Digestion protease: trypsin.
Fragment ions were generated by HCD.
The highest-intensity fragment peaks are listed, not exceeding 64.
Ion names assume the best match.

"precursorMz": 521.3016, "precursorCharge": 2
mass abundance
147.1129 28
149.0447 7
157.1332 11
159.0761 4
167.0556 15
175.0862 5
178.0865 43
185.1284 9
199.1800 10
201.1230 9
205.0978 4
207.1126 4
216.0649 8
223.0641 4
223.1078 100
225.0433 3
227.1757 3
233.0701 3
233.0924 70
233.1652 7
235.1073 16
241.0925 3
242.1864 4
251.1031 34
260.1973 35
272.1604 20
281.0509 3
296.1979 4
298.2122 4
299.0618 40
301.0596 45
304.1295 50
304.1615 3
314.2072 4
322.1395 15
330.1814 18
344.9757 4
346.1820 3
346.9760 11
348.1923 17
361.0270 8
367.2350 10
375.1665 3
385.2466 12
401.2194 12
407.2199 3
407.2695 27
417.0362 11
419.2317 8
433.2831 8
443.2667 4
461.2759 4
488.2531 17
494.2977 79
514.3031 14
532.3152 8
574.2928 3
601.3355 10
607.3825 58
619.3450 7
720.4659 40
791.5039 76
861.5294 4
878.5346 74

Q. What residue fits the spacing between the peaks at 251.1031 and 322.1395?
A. The residue mass of alanine (A) is 71.0371, which matches the gap of 71.0364.

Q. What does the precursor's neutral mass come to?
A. It comes to 1040.589 Da, via (m/z − 1.00728) × 2.

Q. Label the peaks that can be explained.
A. y1 +K = 147.1129; y2 +L = 260.1973; y3 +F = 407.2695; y4 +S = 494.2977; y5 +I = 607.3825; y6 +L = 720.4659; y7 +A = 791.5039; y8 +S = 878.5346; b2 +YS = 251.1031; b3 +A = 322.1395; y2-H2O = 242.1864; b2-H2O = 233.0924; b3-H2O = 304.1295; a2 = 223.1078; int. AL-CO = 157.1332; int. SA = 159.0761; int. AL = 185.1284; int. LI-CO = 199.1800; int. IS = 201.1230; int. SF-CO = 207.1126; int. LI = 227.1757; int. SF = 235.1073; int. SAL = 272.1604; int. LIS-H2O = 296.1979; int. ALI = 298.2122; int. LIS = 314.2072; int. ISF-H2O = 330.1814; int. ISF = 348.1923; int. SALI = 385.2466; int. LISF = 461.2759

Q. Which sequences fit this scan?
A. YSALISFLK
Confidence: 0.99